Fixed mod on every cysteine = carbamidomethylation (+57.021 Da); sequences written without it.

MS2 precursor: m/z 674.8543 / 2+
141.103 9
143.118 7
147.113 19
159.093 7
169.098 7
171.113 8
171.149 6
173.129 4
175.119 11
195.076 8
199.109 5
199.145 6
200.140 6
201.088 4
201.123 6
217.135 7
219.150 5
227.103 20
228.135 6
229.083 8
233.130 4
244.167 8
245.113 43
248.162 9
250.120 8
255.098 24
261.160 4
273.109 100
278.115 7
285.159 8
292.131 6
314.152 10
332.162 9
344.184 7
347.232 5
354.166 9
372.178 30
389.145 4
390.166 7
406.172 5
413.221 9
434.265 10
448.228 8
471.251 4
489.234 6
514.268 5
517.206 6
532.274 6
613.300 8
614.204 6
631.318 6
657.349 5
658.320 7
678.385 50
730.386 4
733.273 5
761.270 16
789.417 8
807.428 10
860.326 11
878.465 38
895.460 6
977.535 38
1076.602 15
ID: [Acetyl]-TEVVAEPFSVTK, probability 75%
Annotation:
147.113 → y(1)
248.162 → y(2)
347.232 → y(3)
434.265 → y(4)
678.385 → y(6)
807.428 → y(7)
878.465 → y(8)
977.535 → y(9)
1076.602 → y(10)
273.109 → b(2)
372.178 → b(3)
471.251 → b(4)
789.417 → y(7)-H2O
255.098 → b(2)-H2O
354.166 → b(3)-H2O
245.113 → a(2)
344.184 → a(3)
143.118 → VA-CO internal
171.113 → VA internal
171.149 → VV-CO internal
173.129 → VT-CO internal
199.109 → EP-CO internal
199.145 → VV internal
201.088 → AE internal
201.123 → VT internal
227.103 → EP internal
314.152 → PFS-H2O internal
332.162 → PFS internal

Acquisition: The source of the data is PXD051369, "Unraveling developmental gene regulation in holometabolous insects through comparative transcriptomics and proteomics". Sampled organism(s): Bombyx mori. The sample: material: whole animal; time: pupa, day 3 post-pupation; stage: pupa. Protease used: trypsin. Precursors were fragmented using HCD; instrument: Orbitrap Exploris 480.